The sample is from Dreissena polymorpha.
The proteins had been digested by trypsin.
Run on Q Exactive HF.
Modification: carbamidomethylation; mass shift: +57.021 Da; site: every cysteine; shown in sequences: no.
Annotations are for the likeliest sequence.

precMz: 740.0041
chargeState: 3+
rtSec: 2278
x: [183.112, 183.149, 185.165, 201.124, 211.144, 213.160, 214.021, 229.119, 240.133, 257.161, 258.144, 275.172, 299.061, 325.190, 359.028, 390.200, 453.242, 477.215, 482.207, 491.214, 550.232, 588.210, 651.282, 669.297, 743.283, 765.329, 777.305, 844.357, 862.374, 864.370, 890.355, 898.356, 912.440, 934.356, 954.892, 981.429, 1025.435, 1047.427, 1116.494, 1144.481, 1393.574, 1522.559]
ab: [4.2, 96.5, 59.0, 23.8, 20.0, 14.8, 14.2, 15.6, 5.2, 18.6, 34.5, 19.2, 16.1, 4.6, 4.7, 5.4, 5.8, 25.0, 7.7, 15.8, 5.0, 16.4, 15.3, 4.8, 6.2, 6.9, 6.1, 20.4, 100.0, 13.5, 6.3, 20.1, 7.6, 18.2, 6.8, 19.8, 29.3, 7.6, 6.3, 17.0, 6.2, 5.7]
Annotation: 183.149 (IP-28 internal), 185.165 (a2), 211.144 (IP internal), 213.160 (b2), 257.161 (y2-18), 258.144 (y2-17), 275.172 (y2), 325.190 (PLGG internal), 390.200 (y3), 550.232 (y4), 588.210 (PNTCD internal), 651.282 (y5), 765.329 (y6), 777.305 (y13^2), 844.357 (y7-18), 862.374 (y7), 898.356 (y16^2), 954.892 (y17^2), 1025.435 (y8), 1144.481 (y9-18), 1393.574 (y12)
Likeliest peptide: VIPLGGQCGSSHYPNTCDQK (0.99)
PTMs: only the fixed ones; Chemical formula: C92H144N28O32S2; Calculated monoisotopic mass: 2216.9943 Da; Precursor error: -1.7 ppm; Cleavages seen: 12 of 19; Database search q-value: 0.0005; From protein: Uncharacterized protein (DPMN_012306, A0A9D4N6S4); Order taken from the database: V1-I2, G5-Q7, G9-H12, Q19-K20